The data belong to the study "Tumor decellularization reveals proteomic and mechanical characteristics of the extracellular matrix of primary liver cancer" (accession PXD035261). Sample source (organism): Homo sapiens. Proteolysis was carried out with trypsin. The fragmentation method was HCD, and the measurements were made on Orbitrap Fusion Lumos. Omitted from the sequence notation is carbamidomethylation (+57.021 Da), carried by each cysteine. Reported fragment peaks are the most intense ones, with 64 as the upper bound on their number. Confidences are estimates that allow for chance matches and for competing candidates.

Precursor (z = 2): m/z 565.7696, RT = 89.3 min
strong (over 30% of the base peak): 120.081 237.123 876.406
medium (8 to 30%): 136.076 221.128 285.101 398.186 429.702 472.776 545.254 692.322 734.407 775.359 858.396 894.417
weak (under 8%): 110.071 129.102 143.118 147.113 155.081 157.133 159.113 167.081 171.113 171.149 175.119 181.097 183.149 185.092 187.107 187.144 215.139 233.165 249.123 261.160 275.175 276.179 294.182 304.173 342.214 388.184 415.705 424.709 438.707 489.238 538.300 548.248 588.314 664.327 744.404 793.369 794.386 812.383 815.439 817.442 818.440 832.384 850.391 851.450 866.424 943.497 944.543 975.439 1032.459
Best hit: M(ox)HIFFTTFA
Confidence: 0.95
Alternative assignments: none
Modifications: oxidation on M1
Elemental formula: C55H75N11O13S
Protein: Fibulin-2 (FBLN2, P98095)
Protein positions: 1175-1183
Peptide ends: one end was not made by the enzyme
Residues the ladder does not order: M1-H2, F8-A9
Explained peaks:
ion	m/z
imm. H	110.071
imm. F	120.081
int. FT-CO	221.128
int. IF-CO	233.165
y2	237.123
int. FT	249.123
int. IF	261.160
b2	285.101
b6-H2O++	388.184
b3	398.186
b7-H2O++	438.707
b4	545.254
a5	664.327
b5	692.322
b6-H2O	775.359
b6	793.369
a7	866.424
b7-H2O	876.406
b7	894.417